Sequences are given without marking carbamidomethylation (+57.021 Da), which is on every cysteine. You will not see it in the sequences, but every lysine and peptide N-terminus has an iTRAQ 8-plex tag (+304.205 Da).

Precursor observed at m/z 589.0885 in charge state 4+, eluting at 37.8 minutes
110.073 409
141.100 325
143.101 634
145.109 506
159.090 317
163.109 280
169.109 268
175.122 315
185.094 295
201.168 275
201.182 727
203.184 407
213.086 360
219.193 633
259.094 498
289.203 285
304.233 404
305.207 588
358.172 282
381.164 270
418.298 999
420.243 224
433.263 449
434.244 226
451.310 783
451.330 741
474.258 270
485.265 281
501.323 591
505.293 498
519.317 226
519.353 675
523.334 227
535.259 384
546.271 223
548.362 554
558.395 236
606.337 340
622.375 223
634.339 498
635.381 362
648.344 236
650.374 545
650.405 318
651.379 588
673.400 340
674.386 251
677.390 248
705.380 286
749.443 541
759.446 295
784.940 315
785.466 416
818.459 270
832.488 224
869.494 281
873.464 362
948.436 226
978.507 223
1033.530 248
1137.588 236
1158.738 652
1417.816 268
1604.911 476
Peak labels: 418.30: b1; 451.31: y1; 501.32: b2-H2O; 519.35: b2; 523.33: y6++; 548.36: y2; 622.38: a3; 635.38: y8-H2O++; 650.37: b3; 749.44: b4; 759.45: y10++; 818.46: b5-H2O; 1158.74: y7; 1604.91: y11
Peptide: LTMVSTEEIVLERPK - very strong
Modified residues: only the fixed ones | Formula: C90[13C]14H181N25[15N]2O31S | Calculated monoisotopic mass: 2352.3548 Da | Cleavages seen: 9 of 14 | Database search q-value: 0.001 | Precursor neutral mass: 2352.325 Da | Order not fixed by the main ion series: T6-E8, V10-R13

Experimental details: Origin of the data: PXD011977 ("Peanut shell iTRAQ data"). This one is from Arachis hypogaea. Proteomic identification and quantitation of peanut shells under different treatment conditions. Samples were iTRAQ-labelled, pooled into two multiplexed sets, and each set was separated into high-pH reversed-phase fractions analysed by LC-MS/MS. Conditions of this sample: run type: fraction series; material: shell; extract: high-pH reversed-phase peptide fraction; itraq channels: mixed treatment conditions. The protein sample was treated with trypsin for digestion. Measurements were performed with TripleTOF 5600 as the instrument.